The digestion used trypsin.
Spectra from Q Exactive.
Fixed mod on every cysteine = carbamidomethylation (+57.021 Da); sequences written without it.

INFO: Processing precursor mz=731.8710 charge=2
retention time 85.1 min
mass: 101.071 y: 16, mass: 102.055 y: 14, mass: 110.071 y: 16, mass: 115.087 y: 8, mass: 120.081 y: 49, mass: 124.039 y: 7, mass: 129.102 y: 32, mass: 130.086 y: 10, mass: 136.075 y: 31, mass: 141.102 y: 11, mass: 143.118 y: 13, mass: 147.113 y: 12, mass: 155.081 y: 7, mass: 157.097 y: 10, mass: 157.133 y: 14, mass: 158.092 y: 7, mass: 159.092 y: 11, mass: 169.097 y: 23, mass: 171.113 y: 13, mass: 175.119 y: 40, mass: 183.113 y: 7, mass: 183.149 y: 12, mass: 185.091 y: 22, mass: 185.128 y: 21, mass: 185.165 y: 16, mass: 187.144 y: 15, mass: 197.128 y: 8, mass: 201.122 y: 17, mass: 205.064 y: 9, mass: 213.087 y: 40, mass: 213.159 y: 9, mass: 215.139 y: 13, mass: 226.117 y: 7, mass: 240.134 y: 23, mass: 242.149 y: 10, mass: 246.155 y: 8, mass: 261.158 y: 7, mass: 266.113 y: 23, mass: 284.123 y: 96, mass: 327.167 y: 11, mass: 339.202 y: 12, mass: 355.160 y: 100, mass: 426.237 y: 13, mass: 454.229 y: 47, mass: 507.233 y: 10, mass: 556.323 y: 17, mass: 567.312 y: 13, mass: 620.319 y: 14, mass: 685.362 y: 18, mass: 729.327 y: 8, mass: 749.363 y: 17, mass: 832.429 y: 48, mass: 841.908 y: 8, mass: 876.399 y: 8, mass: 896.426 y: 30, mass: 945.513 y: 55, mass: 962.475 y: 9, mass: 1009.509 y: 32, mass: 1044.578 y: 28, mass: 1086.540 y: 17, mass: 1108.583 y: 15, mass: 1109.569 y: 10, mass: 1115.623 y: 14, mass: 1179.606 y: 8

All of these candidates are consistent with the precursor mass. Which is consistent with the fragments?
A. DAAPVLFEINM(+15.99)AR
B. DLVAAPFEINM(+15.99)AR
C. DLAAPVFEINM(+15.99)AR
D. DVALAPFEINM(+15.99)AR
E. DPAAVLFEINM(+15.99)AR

DPAAVLFEINM(+15.99)AR, labeled E. Looking at matched b and y ions, we get 11 for A, 7 for B, 7 for C, 7 for D and 14 for E.

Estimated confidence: 99%
Marked peaks:
ion	m/z
Imm-E	102.055
Imm-F	120.081
internal PA-CO	141.102
internal AV-CO	143.118
y1-NH3	158.092
internal PA	169.097
internal AV	171.113
y1	175.119
a2	185.091
internal VL-CO	185.165
b2	213.087
internal VL	213.159
internal PAA	240.134
internal AAV	242.149
y2	246.155
internal LF	261.158
b3-H2O	266.113
b3	284.123
a4	327.167
internal PAAV	339.202
b4	355.160
a5	426.237
b5	454.229
y4	507.233
y5-CH4SO	556.323
b6	567.312
y5	620.319
y6-CH4SO	685.362
y6	749.363
y7-CH4SO	832.429
y7	896.426
y8-CH4SO	945.513
y8	1009.509
y9-CH4SO	1044.578
y9	1108.583
y10-CH4SO	1115.623
y10	1179.606